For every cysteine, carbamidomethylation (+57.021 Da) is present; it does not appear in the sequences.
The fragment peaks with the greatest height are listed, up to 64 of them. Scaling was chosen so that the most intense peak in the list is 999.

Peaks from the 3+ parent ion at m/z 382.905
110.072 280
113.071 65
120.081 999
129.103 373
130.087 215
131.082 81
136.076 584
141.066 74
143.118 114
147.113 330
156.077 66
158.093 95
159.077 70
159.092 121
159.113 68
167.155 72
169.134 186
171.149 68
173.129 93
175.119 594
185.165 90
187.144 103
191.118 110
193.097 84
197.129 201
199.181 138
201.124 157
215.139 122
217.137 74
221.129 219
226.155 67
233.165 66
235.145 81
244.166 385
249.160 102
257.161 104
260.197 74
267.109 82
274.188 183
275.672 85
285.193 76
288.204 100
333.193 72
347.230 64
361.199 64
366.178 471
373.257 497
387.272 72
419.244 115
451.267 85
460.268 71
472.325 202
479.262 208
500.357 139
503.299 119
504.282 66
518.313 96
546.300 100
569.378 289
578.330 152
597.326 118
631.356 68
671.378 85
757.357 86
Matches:
1) VEHIVPVVVR | 99%
Modified residues: none; Calculated monoisotopic mass: 1145.6921 Da; Share of listed intensity explained: 32%; Backbone bonds with an ion: 7 of 9; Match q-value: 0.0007; Precursor neutral mass: 1145.693 Da; Order taken from the database: V1-H3
Annotated peaks: 175.119 (y1), 274.188 (y2), 373.257 (y3), 472.325 (y4), 569.378 (y5), 285.193 (y5^2), 366.178 (b3), 479.262 (b4), 578.330 (b5), 158.093 (y1-NH3), 257.161 (y2-NH3), 201.124 (a2), 451.267 (a4), 110.072 (immonium H)

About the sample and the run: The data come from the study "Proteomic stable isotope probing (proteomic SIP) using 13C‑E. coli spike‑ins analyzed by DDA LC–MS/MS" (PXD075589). Experimental condition: organism: mouse gut microbiome with Escherichia coli spike-in; material: feces peptides spiked with E. coli peptides; treatment: 13C-labeled E. coli peptide spike-in; dose: 2 atom% 13C. Proteolysis was carried out with trypsin. Acquired on Orbitrap Fusion with HCD.